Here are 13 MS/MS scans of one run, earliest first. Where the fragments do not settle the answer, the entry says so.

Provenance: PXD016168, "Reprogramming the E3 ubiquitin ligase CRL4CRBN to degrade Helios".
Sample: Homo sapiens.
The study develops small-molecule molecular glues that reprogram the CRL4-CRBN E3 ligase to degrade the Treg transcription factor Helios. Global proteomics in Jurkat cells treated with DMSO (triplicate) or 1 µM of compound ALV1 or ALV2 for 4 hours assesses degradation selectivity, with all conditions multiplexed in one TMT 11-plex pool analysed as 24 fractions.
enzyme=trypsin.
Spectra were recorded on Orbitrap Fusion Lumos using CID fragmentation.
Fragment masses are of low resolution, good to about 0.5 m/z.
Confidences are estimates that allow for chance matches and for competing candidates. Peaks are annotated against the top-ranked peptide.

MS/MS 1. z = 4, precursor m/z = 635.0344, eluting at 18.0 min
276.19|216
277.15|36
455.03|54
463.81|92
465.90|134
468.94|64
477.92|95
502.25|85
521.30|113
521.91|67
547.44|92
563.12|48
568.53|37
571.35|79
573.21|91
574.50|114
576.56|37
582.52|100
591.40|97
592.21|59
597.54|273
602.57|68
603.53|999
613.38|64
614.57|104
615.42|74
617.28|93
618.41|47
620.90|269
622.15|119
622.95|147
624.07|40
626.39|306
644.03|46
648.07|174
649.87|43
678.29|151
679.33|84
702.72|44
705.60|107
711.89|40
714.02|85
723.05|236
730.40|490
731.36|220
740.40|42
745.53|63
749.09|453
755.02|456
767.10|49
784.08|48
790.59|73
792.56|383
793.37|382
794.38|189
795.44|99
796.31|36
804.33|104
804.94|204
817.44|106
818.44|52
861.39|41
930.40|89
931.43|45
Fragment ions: 276.19 is y2; 591.40 is y4; 678.29 is y5; 793.37 is y6; 930.40 is y7; 465.90 is y7^2; 547.44 is y8^2; 648.07 is y10^2; 749.09 is y12^2; 792.56 is y13^2; 603.53 is y15^3; 502.25 is b3; 730.40 is b5; 817.44 is b6; 477.92 is b7^2; 521.30 is b8^2; 622.15 is b10^2; 723.05 is b12^2; 804.33 is b13^2; 620.90 is b15^3; 755.02 is b18^3; 714.02 is b12-H2O^2; 679.33 is y5 isotope; 731.36 is b5 isotope; 794.38 is y6 isotope; 818.44 is b6 isotope; 931.43 is y7 isotope
Likeliest peptide: [+229.1629]-GSQIDSHSSN[+0.9840]SNYHDSWETR
Reliability: 0.55
Other possibilities: [+229.1629]-GSQIDSHSSNSN[+0.9840]YHDSWETR [0.40]
The fragments leave the site open.
From protein: Zinc finger CCCH domain-containing protein 13 (ZC3H13, Q5T200) | Taxon: Homo sapiens

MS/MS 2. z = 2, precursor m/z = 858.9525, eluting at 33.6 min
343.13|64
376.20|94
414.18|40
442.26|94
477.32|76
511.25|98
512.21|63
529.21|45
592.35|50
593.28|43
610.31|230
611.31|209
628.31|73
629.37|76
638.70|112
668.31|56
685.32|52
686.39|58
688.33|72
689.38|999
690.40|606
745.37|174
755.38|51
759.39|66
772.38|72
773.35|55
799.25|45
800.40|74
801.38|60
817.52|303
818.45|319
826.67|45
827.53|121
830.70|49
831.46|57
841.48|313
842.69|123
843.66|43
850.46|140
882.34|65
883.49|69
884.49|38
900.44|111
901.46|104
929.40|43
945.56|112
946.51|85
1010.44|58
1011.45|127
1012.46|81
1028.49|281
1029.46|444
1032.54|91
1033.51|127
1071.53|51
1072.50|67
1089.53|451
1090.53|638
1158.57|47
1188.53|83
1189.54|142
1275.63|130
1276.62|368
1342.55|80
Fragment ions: 376.20 is y1; 477.32 is y2; 592.35 is y3; 689.38 is y4; 817.52 is y5; 945.56 is y6; 1032.54 is y7; 1089.53 is y8; 1188.53 is y9; 1275.63 is y10; 745.37 is y12^2; 343.13 is b3; 442.26 is b4; 529.21 is b5; 628.31 is b6; 685.32 is b7; 772.38 is b8; 900.44 is b9; 1028.49 is b10; 800.40 is y5-NH3; 1071.53 is y8-H2O; 1072.50 is y8-NH3; 629.37 is y10-H2O^2; 511.25 is b5-H2O; 610.31 is b6-H2O; 668.31 is b7-NH3; 755.38 is b8-NH3; 882.34 is b9-H2O; 883.49 is b9-NH3; 1010.44 is b10-H2O; 1011.45 is b10-NH3; 414.18 is a4; 884.49 is b9-NH3 isotope; 946.51 is y6 isotope; 1012.46 is b10-NH3 isotope
Likeliest peptide: DINVSVGSQQPDTK[+229.1629]
Reliability: 0.99
Other possibilities: none close
Precursor mass error: +0.7 ppm | From protein: Lipopolysaccharide-responsive and beige-like anchor protein (LRBA, P50851) | Taxon: Homo sapiens

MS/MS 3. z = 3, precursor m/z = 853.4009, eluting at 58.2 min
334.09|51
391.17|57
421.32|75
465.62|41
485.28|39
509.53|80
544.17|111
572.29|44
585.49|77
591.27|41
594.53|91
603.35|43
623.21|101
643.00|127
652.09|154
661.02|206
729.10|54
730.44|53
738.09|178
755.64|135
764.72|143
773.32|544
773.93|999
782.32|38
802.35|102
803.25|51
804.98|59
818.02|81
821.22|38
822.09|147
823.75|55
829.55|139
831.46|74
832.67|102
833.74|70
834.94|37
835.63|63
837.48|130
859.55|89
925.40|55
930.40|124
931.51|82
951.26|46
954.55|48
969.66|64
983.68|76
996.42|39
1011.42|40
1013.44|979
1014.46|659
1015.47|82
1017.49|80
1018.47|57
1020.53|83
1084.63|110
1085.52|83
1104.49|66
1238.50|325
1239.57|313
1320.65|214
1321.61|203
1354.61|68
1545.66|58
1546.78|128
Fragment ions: 334.09 is y3; 391.17 is y4; 591.27 is y6; 802.35 is y9; 1013.44 is y12; 1238.50 is y15; 485.28 is b3; 572.29 is b4; 730.44 is b6; 859.55 is b7; 930.40 is b8; 1017.49 is b9; 1320.65 is b12; 661.02 is b12^2; 738.09 is b14^2; 1545.66 is b15; 773.32 is b15^2; 822.09 is b16^2; 1084.63 is b23^2; 729.10 is b14-H2O^2; 831.46 is a7; 803.25 is y9 isotope; 931.51 is b8 isotope; 1014.46 is y12 isotope; 1018.47 is b9 isotope; 1239.57 is y15 isotope; 1321.61 is b12 isotope
Likeliest peptide: [+229.1629]-ALASGTEASSTDPGAPGGPGGAEGPM[+15.9949]A
Reliability: 0.98
Other possibilities: none close
Precursor mass error: +0.1 ppm | From protein: Ubiquitin-conjugating enzyme E2 S (UBE2S, Q16763) | Taxon: Homo sapiens | Termini: one end was not made by the enzyme

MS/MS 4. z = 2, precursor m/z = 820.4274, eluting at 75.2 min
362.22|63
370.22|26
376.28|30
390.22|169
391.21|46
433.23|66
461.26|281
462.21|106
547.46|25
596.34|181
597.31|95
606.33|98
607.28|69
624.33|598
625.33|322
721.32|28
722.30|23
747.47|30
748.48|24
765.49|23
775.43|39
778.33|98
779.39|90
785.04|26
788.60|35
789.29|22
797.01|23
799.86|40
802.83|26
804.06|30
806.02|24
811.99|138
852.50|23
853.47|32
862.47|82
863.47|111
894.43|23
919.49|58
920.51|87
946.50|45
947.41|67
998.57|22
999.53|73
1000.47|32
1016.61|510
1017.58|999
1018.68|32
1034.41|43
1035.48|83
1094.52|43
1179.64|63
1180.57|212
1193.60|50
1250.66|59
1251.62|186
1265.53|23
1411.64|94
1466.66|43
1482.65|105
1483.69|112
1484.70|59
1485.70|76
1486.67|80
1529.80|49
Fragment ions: 547.46 is y5; 765.49 is y7; 919.49 is y9; 1016.61 is y10; 1179.64 is y11; 1250.66 is y12; 390.22 is b1; 461.26 is b2; 624.33 is b3; 721.32 is b4; 946.50 is b7; 747.47 is y7-H2O; 998.57 is y10-H2O; 999.53 is y10-NH3; 606.33 is b3-H2O; 362.22 is a1; 433.23 is a2; 596.34 is a3; 1251.62 is a10; 391.21 is b1 isotope; 462.21 is b2 isotope; 625.33 is b3 isotope; 1000.47 is y10-NH3 isotope
Likeliest peptide: [+229.1629]-C[+57.0215]AYPPGAFVSVSR
Reliability: 0.98
Other possibilities: none close
Precursor mass error: +0.7 ppm | From protein: Phospholipase A-2-activating protein (PLAA, Q9Y263) | Taxon: Homo sapiens | Termini: one end was not made by the enzyme

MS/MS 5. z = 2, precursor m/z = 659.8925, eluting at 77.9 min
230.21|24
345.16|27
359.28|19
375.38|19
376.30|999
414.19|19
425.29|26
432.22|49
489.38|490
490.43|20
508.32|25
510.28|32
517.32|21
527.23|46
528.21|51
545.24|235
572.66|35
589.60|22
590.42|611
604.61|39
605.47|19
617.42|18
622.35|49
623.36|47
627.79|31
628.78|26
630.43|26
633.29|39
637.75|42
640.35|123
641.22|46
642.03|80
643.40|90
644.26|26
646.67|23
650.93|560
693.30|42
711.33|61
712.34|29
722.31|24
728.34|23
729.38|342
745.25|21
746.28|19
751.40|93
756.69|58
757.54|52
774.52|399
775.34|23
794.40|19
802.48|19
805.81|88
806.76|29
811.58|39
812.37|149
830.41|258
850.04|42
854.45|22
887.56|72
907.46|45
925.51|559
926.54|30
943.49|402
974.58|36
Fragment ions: 376.30 is y1; 489.38 is y2; 590.42 is y3; 774.52 is y5; 887.56 is y6; 508.32 is y7^2; 432.22 is b4; 545.24 is b5; 729.38 is b7; 830.41 is b8; 943.49 is b9; 359.28 is y1-NH3; 643.40 is y4-H2O; 414.19 is b4-H2O; 527.23 is b5-H2O; 528.21 is b5-NH3; 640.35 is b6-H2O; 711.33 is b7-H2O; 812.37 is b8-H2O; 925.51 is b9-H2O; 650.93 is precursor-H2O^2; 490.43 is y2 isotope; 644.26 is y4-H2O isotope; 775.34 is y5 isotope
Likeliest peptide: SSEQILATLK[+229.1629]
Reliability: 0.99
Other possibilities: none close
Precursor mass error: -0.2 ppm | From protein: Pre-mRNA-processing factor 19 (PRPF19, Q9UMS4) | Taxon: Homo sapiens

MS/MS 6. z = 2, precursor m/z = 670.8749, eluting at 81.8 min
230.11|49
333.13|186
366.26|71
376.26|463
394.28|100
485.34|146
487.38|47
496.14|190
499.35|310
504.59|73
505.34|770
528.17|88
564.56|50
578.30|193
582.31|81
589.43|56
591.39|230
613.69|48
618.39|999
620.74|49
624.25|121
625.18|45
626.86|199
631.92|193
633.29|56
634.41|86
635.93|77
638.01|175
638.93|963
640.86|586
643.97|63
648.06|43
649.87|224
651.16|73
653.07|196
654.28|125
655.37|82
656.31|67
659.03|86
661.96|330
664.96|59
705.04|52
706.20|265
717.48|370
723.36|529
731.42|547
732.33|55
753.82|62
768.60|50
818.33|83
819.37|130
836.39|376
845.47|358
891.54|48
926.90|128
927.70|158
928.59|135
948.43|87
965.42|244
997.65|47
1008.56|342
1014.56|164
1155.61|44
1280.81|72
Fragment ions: 376.26 is y1; 505.34 is y2; 618.39 is y3; 717.48 is y4; 845.47 is y5; 1008.56 is y6; 1155.61 is y7; 578.30 is y7^2; 333.13 is b3; 496.14 is b4; 624.25 is b5; 723.36 is b6; 836.39 is b7; 965.42 is b8; 487.38 is y2-H2O; 706.20 is b6-NH3; 818.33 is b7-H2O; 819.37 is b7-NH3; 948.43 is b8-NH3; 661.96 is precursor-H2O^2; 625.18 is b5 isotope
Likeliest peptide: NAFYQVIEK[+229.1629]
Reliability: 0.99
Other possibilities: none close
Precursor mass error: +1.0 ppm | From protein: Telomerase-binding protein EST1A (SMG6, Q86US8) | Taxon: Homo sapiens

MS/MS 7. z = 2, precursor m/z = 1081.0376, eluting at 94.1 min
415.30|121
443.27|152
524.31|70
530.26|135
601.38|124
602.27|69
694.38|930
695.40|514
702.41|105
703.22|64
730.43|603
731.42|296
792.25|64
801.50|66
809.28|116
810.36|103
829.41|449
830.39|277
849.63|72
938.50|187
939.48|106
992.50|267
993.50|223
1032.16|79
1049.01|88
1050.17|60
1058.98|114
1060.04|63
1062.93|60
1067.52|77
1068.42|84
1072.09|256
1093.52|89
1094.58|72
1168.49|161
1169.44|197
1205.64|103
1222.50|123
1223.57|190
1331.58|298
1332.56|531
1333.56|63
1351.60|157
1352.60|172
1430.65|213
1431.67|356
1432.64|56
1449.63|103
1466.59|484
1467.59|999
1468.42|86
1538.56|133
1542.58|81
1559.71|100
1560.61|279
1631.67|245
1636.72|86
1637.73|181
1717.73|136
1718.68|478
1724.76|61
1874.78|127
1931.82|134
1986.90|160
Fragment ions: 524.31 is y4; 694.38 is y6; 809.28 is y7; 938.50 is y8; 1067.52 is y9; 1168.49 is y10; 1331.58 is y11; 1430.65 is y12; 1559.71 is y13; 1717.73 is y15; 443.27 is b3; 530.26 is b4; 601.38 is b5; 730.43 is b6; 829.41 is b7; 992.50 is b8; 1093.52 is b9; 1222.50 is b10; 1351.60 is b11; 1466.59 is b12; 1636.72 is b14; 792.25 is y7-NH3; 1542.58 is y13-NH3; 415.30 is a3; 702.41 is a6; 801.50 is a7; 695.40 is y6 isotope; 731.42 is b6 isotope; 830.39 is b7 isotope; 939.48 is y8 isotope; 1094.58 is b9 isotope
Likeliest peptide: [+229.1629]-GGVSAEVYTEEDAVSYVR with an M+1 precursor
Reliability: 0.99
Other possibilities: none close
From protein: cAMP-dependent protein kinase type I-beta regulatory subunit (PRKAR1B, P31321) | Taxon: Homo sapiens

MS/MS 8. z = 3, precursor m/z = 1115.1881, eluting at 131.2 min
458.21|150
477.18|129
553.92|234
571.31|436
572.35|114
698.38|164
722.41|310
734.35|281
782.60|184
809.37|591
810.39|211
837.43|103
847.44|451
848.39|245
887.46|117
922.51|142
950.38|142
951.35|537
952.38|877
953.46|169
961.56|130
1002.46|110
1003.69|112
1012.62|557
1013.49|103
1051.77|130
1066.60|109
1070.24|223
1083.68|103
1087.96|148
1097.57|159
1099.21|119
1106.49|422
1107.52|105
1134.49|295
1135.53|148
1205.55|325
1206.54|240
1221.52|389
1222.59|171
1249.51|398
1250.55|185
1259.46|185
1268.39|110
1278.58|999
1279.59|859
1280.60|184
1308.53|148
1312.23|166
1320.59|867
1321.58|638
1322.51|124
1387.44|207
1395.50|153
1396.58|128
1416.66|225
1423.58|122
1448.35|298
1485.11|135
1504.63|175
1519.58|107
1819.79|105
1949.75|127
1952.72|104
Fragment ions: none made
Likeliest peptide: no confident match

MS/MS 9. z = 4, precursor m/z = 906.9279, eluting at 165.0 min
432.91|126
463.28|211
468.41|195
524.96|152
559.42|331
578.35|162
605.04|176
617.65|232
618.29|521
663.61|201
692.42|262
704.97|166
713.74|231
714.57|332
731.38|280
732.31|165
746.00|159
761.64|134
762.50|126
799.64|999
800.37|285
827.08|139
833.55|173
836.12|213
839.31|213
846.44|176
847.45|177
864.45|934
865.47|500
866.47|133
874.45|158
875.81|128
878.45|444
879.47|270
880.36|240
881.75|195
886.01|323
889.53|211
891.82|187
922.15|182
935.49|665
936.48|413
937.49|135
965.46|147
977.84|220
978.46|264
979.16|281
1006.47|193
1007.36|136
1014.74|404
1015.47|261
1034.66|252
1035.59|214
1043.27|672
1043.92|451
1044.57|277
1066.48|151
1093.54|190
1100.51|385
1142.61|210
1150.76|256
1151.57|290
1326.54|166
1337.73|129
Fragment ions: 463.28 is y2; 578.35 is y3; 692.42 is y4; 864.45 is y6; 432.91 is y6^2; 935.49 is y7; 468.41 is y7^2; 1006.47 is y8; 1093.54 is y9; 836.12 is y15^2; 1014.74 is y18^2; 1043.27 is y19^2; 1100.51 is y20^2; 1150.76 is y21^2; 618.29 is b4; 731.38 is b5; 878.45 is b6; 965.46 is b7; 1066.48 is b8; 978.46 is b16^2; 1043.92 is b17^2; 846.44 is y6-H2O; 847.45 is y6-NH3; 732.31 is b5 isotope; 865.47 is y6 isotope; 879.47 is b6 isotope; 936.48 is y7 isotope; 1007.36 is y8 isotope
Likeliest peptide: [+229.1629]-GSDELFSTC[+57.0215]VTNGPFIMSSNSASAAN[+0.9840]GNDSK[+229.1629]
Reliability: 0.95
Other possibilities: none close
Precursor mass error: +1.7 ppm | From protein: Polypyrimidine tract-binding protein 1 (PTBP1, P26599) | Taxon: Homo sapiens

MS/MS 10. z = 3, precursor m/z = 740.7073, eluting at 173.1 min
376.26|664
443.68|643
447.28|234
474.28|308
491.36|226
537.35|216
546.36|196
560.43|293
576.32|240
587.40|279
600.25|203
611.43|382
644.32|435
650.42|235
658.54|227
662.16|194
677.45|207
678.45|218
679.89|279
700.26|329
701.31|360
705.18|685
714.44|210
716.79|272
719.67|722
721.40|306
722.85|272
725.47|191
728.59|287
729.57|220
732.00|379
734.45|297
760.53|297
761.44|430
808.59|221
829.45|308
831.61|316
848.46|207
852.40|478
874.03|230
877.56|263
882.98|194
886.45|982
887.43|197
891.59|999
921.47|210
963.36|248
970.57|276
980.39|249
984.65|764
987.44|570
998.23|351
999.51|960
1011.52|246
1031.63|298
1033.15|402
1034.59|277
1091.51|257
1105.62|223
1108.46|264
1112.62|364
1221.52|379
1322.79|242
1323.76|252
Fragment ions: 576.32 is y4; 705.18 is y5; 852.40 is y6; 980.39 is y7; 1108.46 is y8; 1221.52 is y9; 611.43 is y9^2; 760.53 is y12^2; 874.03 is y14^2; 474.28 is b2; 587.40 is b3; 701.31 is b4; 829.45 is b5; 886.45 is b6; 999.51 is b7; 1112.62 is b8; 891.59 is b13^2; 984.65 is b14^2; 1033.15 is b15^2; 1091.51 is y8-NH3; 887.43 is b6 isotope
Likeliest peptide: [+229.1629]-EDLNQGILQQFEHWPH
Reliability: 0.99
Other possibilities: none close
Precursor mass error: +1.7 ppm | From protein: Tudor domain-containing protein 7 (TDRD7, Q8NHU6) | Taxon: Homo sapiens | Termini: one end was not made by the enzyme

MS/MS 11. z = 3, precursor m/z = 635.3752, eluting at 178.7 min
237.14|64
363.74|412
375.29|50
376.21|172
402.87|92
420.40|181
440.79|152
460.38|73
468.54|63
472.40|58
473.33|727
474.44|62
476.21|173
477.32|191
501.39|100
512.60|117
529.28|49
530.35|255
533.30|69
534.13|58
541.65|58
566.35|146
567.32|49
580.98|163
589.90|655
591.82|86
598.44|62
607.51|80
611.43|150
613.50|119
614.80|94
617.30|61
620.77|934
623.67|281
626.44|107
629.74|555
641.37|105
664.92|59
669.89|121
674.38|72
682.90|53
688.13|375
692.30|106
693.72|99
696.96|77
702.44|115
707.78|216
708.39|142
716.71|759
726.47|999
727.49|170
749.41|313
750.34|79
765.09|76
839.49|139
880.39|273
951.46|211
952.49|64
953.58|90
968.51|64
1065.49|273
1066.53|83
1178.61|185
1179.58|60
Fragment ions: 376.21 is y1; 473.33 is y2; 237.14 is y2^2; 530.35 is y3; 613.50 is y4; 726.47 is y5; 363.74 is y5^2; 839.49 is y6; 420.40 is y6^2; 953.58 is y7; 477.32 is y7^2; 512.60 is y8^2; 529.28 is b3; 692.30 is b4; 749.41 is b5; 880.39 is b6; 951.46 is b7; 476.21 is b7^2; 1065.49 is b8; 533.30 is b8^2; 1178.61 is b9; 589.90 is b9^2; 716.71 is b12^2; 765.09 is b13^2; 708.39 is y5-H2O; 674.38 is b4-H2O; 580.98 is b9-H2O^2; 501.39 is a3; 688.13 is b11^2 or y11^2; 629.74 is precursor-H2O^3; 474.44 is y2 isotope; 727.49 is y5 isotope; 750.34 is b5 isotope; 952.49 is b7 isotope; 1066.53 is b8 isotope; 1179.58 is b9 isotope
Likeliest peptide: [+229.1629]-VVTYGMANLLT[-18.0106]GPK[+229.1629]
Reliability: 0.85
Other possibilities: none close
Precursor mass error: +1.6 ppm | From protein: Synaptic vesicle membrane protein VAT-1 homolog (VAT1, Q99536) | Taxon: Homo sapiens

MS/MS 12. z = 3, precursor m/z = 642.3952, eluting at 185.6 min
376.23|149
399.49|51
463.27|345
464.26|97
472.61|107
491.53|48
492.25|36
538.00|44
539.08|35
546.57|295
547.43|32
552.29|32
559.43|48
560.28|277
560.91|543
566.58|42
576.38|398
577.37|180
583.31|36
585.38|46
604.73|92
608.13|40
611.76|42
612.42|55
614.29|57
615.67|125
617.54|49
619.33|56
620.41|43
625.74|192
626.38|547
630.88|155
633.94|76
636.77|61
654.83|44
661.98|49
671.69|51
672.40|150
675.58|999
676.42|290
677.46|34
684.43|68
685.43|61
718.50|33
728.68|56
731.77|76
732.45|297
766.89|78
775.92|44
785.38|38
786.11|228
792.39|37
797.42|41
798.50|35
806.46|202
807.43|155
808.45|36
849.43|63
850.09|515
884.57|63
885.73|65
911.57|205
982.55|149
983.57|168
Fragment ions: 376.23 is y1; 463.27 is y2; 576.38 is y3; 806.46 is y5; 472.61 is y6^2; 585.38 is b3; 684.43 is b4; 797.42 is b5; 911.57 is b6; 982.55 is b7; 560.28 is b8^2; 625.74 is b9^2; 675.58 is b10^2 or y4; 464.26 is y2 isotope; 577.37 is y3 isotope
Likeliest peptide: [+229.1629]-ILEVINAHMVLSK[+229.1629]
Reliability: 0.99
Other possibilities: none close
Precursor mass error: +2.7 ppm | From protein: Replication protein A 32 kDa subunit (RPA2, P15927) | Taxon: Homo sapiens | Termini: one end was not made by the enzyme

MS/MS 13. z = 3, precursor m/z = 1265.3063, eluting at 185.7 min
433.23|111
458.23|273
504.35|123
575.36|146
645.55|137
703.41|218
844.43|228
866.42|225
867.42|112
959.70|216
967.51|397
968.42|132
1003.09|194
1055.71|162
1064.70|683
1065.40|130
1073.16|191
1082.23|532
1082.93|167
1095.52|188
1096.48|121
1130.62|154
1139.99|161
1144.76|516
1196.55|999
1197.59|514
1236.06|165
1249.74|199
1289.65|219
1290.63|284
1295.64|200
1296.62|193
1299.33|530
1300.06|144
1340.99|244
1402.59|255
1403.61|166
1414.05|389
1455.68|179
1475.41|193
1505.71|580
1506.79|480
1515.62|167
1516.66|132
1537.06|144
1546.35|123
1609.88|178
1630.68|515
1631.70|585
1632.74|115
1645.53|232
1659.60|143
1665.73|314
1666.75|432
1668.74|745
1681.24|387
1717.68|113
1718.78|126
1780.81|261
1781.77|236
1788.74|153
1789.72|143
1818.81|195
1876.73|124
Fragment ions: 433.23 is y2; 504.35 is y3; 575.36 is y4; 703.41 is y6; 866.42 is y7; 967.51 is y8; 1095.52 is y9; 1196.55 is y10; 1295.64 is y11; 1505.71 is y13; 1665.73 is y14; 1780.81 is y15; 959.70 is y16^2; 1003.09 is y17^2; 1082.23 is y19^2; 1139.99 is y20^2; 1475.41 is y26^2; 1668.74 is y30^2; 458.23 is b2; 844.43 is b6; 1289.65 is b10; 1402.59 is b11; 1515.62 is b12; 1630.68 is b13; 1717.68 is b14; 1788.74 is b15; 1144.76 is b19^2; 1249.74 is b21^2; 1299.33 is b22^2; 1414.05 is b24^2; 1609.88 is b28^2; 1645.53 is b29^2; 1681.24 is b30^2; 1073.16 is y19-H2O^2; 1130.62 is y20-H2O^2; 1064.70 is b18^2 or y28^3; 867.42 is y7 isotope; 968.42 is y8 isotope; 1096.48 is y9 isotope; 1197.59 is y10 isotope; 1296.62 is y11 isotope; 1403.61 is b11 isotope; 1506.79 is y13 isotope; 1516.66 is b12 isotope; 1718.78 is b14 isotope; 1781.77 is y15 isotope; 1789.72 is b15 isotope
Likeliest peptide: [+229.1629]-LDGSLETTNEILDSASHDC[+57.0215]PLVTQTYGAAAGK[+229.1629] with an M+1 precursor
Reliability: 0.70
Other possibilities: [+229.1629]-LDGSLETTNEILDSASHDC[+57.0215]PLVTQ[+0.9840]TYGAAAGK[+229.1629] [0.25]
The 1 Da shift has two readings: isotope or deamidation.
From protein: WD repeat domain phosphoinositide-interacting protein 2 (WIPI2, Q9Y4P8) | Taxon: Homo sapiens